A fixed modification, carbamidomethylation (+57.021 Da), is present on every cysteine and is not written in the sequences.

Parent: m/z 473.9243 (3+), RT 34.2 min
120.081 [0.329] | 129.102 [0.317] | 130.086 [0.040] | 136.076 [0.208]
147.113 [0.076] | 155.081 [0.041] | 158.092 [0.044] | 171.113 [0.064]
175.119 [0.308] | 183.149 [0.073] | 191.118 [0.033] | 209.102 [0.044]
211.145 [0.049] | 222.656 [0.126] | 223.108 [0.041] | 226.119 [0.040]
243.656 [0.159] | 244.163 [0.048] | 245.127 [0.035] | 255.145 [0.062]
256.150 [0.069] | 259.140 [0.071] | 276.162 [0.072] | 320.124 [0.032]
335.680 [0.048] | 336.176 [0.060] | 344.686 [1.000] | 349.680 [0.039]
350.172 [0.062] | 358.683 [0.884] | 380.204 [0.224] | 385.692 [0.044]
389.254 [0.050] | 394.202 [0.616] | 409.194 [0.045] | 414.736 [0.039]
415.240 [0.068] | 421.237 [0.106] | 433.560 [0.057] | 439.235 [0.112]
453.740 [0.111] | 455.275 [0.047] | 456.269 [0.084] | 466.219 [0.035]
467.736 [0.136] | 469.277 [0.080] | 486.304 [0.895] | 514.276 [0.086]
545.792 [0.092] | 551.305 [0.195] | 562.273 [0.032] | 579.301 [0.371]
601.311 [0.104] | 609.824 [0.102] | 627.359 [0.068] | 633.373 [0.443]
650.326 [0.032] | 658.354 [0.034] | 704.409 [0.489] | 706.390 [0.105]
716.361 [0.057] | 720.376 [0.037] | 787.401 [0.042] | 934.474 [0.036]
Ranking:
1) HRDGLHAFPITR (high, 99%)
Formula: C63H98N22O16
Monoisotopic mass: 1418.7531 Da
Precursor error: -1.4 ppm
Matched intensity: 61%
Backbone bonds with an ion: 8 of 11
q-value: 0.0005
Neutral mass: 1418.751 Da
Order not shown by the fragments: H1-D3, I10-T11
Fragment matches: 120.08 imm(F), 158.09 y1-NH3, 171.11 int(GL), 175.12 y1, 183.15 int(PI-CO), 209.10 int(HA), 211.15 int(PI), 243.66 y4 2+, 245.13 int(FP), 259.14 y2-NH3, 349.68 b6-H2O 2+, 350.17 b6-NH3 2+, 358.68 b6 2+, 385.69 b7-NH3 2+, 389.25 y3, 394.20 b7 2+, 409.19 b3, 421.24 y7 2+, 466.22 b4, 467.74 b8 2+, 469.28 y4-NH3, 486.30 y4, 551.31 a5, 562.27 b5-NH3, 579.30 b5, 633.37 y5, 704.41 y6, 716.36 b6, 787.40 b7, 934.47 b8

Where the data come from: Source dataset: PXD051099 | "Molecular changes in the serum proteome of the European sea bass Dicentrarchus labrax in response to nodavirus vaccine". Taxon: Dicentrarchus labrax. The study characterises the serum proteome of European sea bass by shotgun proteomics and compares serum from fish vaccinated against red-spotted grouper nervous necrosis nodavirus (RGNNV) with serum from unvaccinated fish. Conditions of this sample: material: blood serum. The proteins were cleaved with trypsin. Note that the instrument was Orbitrap Exploris 480.